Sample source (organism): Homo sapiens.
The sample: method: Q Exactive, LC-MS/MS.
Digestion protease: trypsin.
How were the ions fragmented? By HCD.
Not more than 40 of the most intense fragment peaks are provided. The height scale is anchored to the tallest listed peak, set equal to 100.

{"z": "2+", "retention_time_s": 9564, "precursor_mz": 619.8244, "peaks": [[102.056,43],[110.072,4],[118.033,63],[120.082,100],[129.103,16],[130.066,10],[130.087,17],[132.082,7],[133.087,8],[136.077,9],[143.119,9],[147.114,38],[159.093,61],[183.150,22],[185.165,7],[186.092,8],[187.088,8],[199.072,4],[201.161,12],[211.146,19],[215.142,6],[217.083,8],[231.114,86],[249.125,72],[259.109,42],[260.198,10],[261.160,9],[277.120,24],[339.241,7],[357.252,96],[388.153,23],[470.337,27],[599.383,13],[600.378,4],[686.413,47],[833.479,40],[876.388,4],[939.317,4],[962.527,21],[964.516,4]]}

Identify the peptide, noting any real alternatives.
EFEFSQ[+0.9840]LPLK
ID confidence: 99%

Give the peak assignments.
147.114 y1, 260.198 y2, 357.252 y3, 470.337 y4, 599.383 y5, 686.413 y6, 833.479 y7, 962.527 y8, 277.120 b2, 129.103 y1-H2O, 130.087 y1-NH3, 339.241 y3-H2O, 259.109 b2-H2O, 388.153 b3-H2O, 102.056 a1, 249.125 a2, 183.150 int(LP-CO), 199.072 int(SQ[+0.9840]-H2O), 211.146 int(LP), 217.083 int(SQ[+0.9840]), 120.082 imm F